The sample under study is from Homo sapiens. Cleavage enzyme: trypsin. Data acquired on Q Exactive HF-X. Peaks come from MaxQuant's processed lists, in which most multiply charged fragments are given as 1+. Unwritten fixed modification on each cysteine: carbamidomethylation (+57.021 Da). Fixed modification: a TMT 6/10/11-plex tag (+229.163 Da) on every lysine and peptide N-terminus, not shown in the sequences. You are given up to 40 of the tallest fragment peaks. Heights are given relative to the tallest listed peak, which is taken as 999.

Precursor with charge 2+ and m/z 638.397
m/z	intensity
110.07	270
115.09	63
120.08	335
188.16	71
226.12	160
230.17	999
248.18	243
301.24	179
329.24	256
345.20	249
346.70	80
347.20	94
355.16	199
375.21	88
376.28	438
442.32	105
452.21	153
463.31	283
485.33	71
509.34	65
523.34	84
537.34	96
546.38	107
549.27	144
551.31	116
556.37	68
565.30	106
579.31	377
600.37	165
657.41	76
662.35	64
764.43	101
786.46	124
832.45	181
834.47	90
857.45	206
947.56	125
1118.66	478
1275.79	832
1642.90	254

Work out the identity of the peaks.
230.17 cleaved tag, 301.24 a1, 329.24 b1, 376.28 y1, 442.32 b2, 546.38 y3, 657.41 y4-17, 834.47 y5, 947.56 y6, 1275.79 p

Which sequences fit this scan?
VLCQGLK - 95%

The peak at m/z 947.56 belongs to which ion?
That's y6 at m/z 947.56, in other words the last 6 residues (LCQGLK), charge 1+.

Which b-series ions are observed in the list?
b1 and b2.

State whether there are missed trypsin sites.
Zero.

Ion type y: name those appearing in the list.
y1, y3, y5 and y6.